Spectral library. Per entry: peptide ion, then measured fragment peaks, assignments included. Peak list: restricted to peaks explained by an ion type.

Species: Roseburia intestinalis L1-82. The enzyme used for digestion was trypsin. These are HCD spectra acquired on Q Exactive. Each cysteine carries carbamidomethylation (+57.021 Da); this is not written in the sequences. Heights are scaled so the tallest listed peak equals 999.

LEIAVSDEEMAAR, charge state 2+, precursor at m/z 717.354
102.055 220 Imm-E
104.053 69 Imm-M
175.119 388 y1
215.139 766 a2
243.134 999 b2
314.170 116 internal EIA
356.217 221 b3
413.240 75 internal EIAV
427.254 111 b4
577.274 93 y5
706.318 161 y6
821.346 117 y7
908.377 655 y8
1007.446 369 y9
1078.481 334 y10
1191.567 175 y11
Confidence in the match: confident